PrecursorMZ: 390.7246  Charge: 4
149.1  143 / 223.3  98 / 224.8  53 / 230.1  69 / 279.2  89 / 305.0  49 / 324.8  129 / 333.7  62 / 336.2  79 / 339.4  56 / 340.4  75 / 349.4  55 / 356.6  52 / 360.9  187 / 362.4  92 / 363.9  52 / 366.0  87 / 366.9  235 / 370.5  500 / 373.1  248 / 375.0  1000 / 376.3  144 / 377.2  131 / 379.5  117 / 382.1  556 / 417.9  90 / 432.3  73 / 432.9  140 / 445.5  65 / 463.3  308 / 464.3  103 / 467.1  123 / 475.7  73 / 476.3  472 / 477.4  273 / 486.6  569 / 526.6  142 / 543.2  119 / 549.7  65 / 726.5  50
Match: [+229.1629]-FVIHHSM[+15.9949]SK[+229.1629], very strong, 99%
Theoretical neutral mass: 1558.8696 Da
Error: -0.2 ppm
Matched intensity: 36%
Bond coverage: 7 of 8
Protein's organism: Homo sapiens
Measured neutral mass: 1558.869 Da
Residues whose order the peaks leave open: F1-V2
Fragment matches:
149.1  143 "?" / 223.3  98 "?" / 224.8  53 "?" / 230.1  69 "?" / 279.2  89 "?" / 305.0  49 "?" / 324.8  129 "y6³⁺" / 333.7  62 "?" / 336.2  79 "?" / 339.4  56 "?" / 340.4  75 "?" / 349.4  55 "?" / 356.6  52 "?" / 360.9  187 "?" / 362.4  92 "y7³⁺" / 363.9  52 "b4²⁺" / 366.0  87 "?" / 366.9  235 "b7³⁺" / 370.5  500 "?" / 373.1  248 "?" / 375.0  1000 "?" / 376.3  144 "y1" / 377.2  131 "?" / 379.5  117 "?" / 382.1  556 "?" / 417.9  90 "y5²⁺" / 432.3  73 "b5²⁺" / 432.9  140 "?" / 445.5  65 "?" / 463.3  308 "y2" / 464.3  103 "y2 iso1" / 467.1  123 "?" / 475.7  73 "b6²⁺" / 476.3  472 "b2" / 477.4  273 "?" / 486.6  569 "y6²⁺" / 526.6  142 "?" / 543.2  119 "y7²⁺" / 549.7  65 "?" / 726.5  50 "b4"

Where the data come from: The sample is from Homo sapiens. Experimental condition: run type: fraction series; strain: Jurkat; material: cells; health: T-cell acute lymphoblastic leukemia cell line; time: 4 hours; tmt channels: vehicle (DMSO) x3, ALV1 1 µM, ALV2 1 µM; fraction: 14. Digestion protease: trypsin. MS/MS on Orbitrap Fusion Lumos, fragmentation by CID. Fragments were measured at unit resolution, so match them within 0.5 m/z.